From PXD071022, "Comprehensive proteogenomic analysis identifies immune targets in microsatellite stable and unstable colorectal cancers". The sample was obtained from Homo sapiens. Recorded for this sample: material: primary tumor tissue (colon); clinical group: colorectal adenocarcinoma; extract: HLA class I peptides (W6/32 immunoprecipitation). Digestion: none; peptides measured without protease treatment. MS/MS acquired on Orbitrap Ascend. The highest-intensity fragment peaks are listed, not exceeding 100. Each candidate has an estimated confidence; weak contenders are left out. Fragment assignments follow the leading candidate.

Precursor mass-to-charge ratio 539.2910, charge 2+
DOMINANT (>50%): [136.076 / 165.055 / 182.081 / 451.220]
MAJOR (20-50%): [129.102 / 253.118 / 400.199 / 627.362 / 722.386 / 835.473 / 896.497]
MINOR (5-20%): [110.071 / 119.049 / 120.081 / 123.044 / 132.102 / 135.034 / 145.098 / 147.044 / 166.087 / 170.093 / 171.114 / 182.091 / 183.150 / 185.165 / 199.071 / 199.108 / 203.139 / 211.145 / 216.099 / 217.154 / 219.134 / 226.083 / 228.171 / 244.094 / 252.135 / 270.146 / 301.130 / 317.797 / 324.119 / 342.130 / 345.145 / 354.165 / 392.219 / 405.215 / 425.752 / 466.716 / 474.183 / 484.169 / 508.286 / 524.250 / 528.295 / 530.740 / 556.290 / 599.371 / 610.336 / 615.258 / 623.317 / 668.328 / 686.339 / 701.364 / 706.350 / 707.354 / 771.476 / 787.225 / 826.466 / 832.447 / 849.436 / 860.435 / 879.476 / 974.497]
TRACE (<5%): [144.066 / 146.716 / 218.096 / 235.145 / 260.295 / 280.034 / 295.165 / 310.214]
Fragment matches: 182.08 = y1 +Y, 253.12 = y2 +A, 354.17 = y3 +T, 451.22 = y4 +P, 228.17 = b2 +VK, 528.30 = b4 +NW, 627.36 = b5 +V, 896.50 = b8 +PTA, 211.15 = b2-NH3, 610.34 = b5-NH3, 879.48 = b8-NH3, 599.37 = a5, 252.14 = int. PTA-H2O, 270.15 = int. PTA, 400.20 = int. NWV, 136.08 = imm(Y)
Leading candidate: VKNWVPTAY (confidence 0.99)
Molecular formula: C52H76N12O13 | Calculated monoisotopic mass: 1076.5655 Da | Precursor error: +1.8 ppm | Intensity explained: 43% | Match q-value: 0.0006 | Source protein: Cytochrome b-c1 complex subunit 10 (UQCR11, O14957) | Location: 14-22 | Protein's organism: Homo sapiens | Order not fixed by the main ion series: V1-K2, N3-W4